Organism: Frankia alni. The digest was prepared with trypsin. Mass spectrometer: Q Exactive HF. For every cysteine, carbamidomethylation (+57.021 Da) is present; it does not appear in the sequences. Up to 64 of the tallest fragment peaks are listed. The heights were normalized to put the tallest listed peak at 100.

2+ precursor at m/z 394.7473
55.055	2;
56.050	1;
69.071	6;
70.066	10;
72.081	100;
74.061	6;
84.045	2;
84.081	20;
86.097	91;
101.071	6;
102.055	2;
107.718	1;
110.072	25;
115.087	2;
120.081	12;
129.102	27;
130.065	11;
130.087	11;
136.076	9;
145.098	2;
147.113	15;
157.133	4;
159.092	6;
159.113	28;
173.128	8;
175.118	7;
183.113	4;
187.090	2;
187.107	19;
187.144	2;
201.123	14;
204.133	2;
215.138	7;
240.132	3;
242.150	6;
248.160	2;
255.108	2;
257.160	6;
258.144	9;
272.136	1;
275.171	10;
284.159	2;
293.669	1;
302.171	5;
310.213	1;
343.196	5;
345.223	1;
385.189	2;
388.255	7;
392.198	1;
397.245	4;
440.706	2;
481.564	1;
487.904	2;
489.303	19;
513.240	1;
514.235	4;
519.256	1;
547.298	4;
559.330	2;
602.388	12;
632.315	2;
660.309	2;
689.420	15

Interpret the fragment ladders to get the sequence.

For precursor m/z 394.7473 and charge 2+: neutral mass 787.480 Da.

y series (read from the C-terminus; start 19.018, water plus a proton):
y1 147.113: +128.095 = K
y2 275.171: +128.058 = Q
y3 388.255: +113.084 = L/I
y4 489.303: +101.048 = T
y5 602.388: +113.085 = L/I
y6 689.420: +87.032 = S
Gap between the last y ion and the whole peptide (MH+): 99.07 = V

VSITLQK, calculated mass 787.480 Da, is the peptide that was matched. These steps cannot tell L from I.

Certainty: 99%
Assigned peaks:
147.113 → y1
275.171 → y2
388.255 → y3
489.303 → y4
602.388 → y5
689.420 → y6
187.107 → b2
129.102 → y1-H2O
130.087 → y1-NH3
257.160 → y2-H2O
258.144 → y2-NH3
159.113 → a2
173.128 → internal SI-CO
183.113 → internal SI-H2O
187.144 → internal IT-CO
201.123 → internal SI
215.138 → internal IT
242.150 → internal LQ
284.159 → internal SIT-H2O
302.171 → internal SIT
343.196 → internal TLQ
72.081 → imm(V)
74.061 → imm(T)
84.045 → imm(Q-NH3)
84.081 → imm(K-NH3)
86.097 → imm(L/I)
101.071 → imm(Q)